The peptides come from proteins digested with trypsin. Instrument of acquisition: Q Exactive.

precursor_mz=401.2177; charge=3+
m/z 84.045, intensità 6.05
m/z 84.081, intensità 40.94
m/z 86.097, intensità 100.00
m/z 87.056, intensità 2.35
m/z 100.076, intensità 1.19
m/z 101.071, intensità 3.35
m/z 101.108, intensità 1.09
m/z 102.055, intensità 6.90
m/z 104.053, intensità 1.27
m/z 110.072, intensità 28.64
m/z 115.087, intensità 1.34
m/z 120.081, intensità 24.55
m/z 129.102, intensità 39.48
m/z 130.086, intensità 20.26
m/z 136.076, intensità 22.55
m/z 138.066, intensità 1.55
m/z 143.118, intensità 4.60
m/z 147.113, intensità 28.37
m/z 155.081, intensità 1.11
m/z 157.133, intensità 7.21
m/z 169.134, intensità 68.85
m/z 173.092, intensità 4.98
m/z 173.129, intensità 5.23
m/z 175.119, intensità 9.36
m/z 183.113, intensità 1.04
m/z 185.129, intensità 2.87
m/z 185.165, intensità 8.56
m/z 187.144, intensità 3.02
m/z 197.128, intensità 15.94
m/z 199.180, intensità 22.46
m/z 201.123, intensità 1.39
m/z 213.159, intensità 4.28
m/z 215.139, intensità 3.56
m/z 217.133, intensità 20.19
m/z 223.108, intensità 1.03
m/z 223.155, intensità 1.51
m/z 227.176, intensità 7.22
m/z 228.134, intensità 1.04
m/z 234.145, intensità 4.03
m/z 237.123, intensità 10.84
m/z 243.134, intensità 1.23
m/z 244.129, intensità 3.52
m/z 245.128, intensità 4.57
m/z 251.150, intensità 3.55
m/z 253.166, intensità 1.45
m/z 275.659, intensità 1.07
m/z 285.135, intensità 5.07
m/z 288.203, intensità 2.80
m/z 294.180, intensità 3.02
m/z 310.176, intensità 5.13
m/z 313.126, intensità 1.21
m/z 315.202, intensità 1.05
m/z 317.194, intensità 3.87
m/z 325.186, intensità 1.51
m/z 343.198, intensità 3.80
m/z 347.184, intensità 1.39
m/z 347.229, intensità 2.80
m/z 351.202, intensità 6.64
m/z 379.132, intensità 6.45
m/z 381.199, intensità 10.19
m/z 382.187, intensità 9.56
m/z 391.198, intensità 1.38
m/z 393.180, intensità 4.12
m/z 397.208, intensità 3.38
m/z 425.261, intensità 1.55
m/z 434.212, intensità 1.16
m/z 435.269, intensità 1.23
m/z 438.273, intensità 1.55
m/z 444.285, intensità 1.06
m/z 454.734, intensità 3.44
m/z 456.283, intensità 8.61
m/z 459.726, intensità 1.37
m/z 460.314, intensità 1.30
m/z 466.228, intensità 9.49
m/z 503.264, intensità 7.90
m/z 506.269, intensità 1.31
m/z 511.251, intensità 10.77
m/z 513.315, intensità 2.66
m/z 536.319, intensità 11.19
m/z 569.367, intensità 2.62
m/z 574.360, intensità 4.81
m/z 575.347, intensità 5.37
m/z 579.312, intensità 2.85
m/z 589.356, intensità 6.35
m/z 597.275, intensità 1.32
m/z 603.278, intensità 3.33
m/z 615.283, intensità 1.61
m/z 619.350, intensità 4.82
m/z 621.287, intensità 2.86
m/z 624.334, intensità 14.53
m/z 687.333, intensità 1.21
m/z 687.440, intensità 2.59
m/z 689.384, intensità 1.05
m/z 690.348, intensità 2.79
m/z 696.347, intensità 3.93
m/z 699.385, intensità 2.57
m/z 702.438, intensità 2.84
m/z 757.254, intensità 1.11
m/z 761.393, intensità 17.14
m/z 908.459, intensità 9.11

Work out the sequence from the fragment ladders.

The precursor m/z of 401.2177 at charge 3+ translates to a neutral mass of 1200.631 Da.

y ladder from the C-terminus, baseline water + proton = 19.018:
y1 147.113: +128.095 = K
y2 310.176: +163.063 = Y
y3 397.208: +87.032 = S
y4 511.251: +114.043 = N
y5 624.334: +113.083 = L/I
y6 761.393: +137.059 = H
y7 908.459: +147.066 = F
From the end of the y ladder to the whole peptide (MH+): 293.18 = possibly H + R

b ladder from the N-terminus, baseline proton = 1.007:
b2 197.128: +196.121 = possibly P + V
b3 294.180: +97.052 = P

Reading, N- to C-terminus: <gap 196.121>PFHLNSYK (unresolved stretches are given as masses). Each L may be isoleucine.

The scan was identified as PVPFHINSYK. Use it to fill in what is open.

- PV: calculated 196.121, observed 196.121
The peptide's calculated mass is 1200.629 Da.

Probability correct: 99%
Identified fragments: 84.081: Imm-K-NH3, 86.097: Imm-L/I, 87.056: Imm-N, 101.108: Imm-K, 110.072: Imm-H, 120.081: Imm-F, 129.102: y1-H2O, 130.086: y1-NH3, 136.076: Imm-Y, 147.113: y1, 169.134: a2, 197.128: b2, 217.133: internal-PF-CO, 223.155: internal-HI-CO, 228.134: internal-IN, 245.128: internal-PF, 251.150: internal-HI, 285.135: internal-FH, 294.180: b3, 310.176: y2, 381.199: y6²⁺, 382.187: internal-PFH, 397.208: y3, 454.734: y7²⁺, 503.264: y8²⁺, 511.251: y4, 624.334: y5, 696.347: internal-PFHINS, 761.393: y6, 908.459: y7